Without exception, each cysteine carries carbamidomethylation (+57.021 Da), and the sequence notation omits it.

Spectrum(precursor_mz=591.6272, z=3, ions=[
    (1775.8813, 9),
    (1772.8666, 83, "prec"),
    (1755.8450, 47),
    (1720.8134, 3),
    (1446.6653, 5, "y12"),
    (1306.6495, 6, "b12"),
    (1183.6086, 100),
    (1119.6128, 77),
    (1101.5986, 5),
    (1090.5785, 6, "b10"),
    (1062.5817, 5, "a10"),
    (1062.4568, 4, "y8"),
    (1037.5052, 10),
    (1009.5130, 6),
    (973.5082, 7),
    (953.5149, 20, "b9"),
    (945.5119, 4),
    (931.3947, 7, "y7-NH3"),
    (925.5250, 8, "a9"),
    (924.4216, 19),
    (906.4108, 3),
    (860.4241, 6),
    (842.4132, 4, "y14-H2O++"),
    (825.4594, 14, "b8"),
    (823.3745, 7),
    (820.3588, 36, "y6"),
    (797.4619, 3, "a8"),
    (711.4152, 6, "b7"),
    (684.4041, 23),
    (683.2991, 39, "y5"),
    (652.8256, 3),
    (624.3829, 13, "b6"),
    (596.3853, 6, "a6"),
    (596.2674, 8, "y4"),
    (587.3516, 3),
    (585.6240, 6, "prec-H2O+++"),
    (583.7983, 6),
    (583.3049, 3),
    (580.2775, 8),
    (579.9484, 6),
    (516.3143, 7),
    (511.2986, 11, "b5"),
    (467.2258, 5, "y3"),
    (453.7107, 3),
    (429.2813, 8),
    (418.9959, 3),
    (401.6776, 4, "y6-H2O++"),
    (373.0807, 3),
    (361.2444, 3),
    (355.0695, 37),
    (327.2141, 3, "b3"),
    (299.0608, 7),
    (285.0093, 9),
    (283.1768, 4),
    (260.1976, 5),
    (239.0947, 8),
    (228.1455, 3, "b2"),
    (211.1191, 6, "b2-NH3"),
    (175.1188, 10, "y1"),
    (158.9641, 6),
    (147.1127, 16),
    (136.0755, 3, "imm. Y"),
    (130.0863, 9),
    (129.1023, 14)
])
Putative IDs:
1) ARVPSISNQHSEYER | 99%
Chemical formula: C74H117N25O26; Mass error: -0.2 ppm; Bonds covered: 11 of 14; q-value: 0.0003; Protein match: SHSP domain-containing protein (NCAV_0090, A0A2K5ANR7)

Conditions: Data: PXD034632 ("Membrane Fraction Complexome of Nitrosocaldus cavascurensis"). Source species: Candidatus Nitrosocaldus cavascurensis. Sample conditions: material: cell membrane fraction; medium: freshwater medium with 1 mM ammonium chloride and 1 mM pyruvate; setting: bioreactor batch culture at 68 °C, pH 7.0; extract: n-dodecyl-beta-D-maltoside solubilized membrane proteins, blue-native PAGE gel bands. Protease for the digest: trypsin. MS instrument: Q Exactive HF. Fragments with a clear isotope pattern were recalculated as singly charged ions.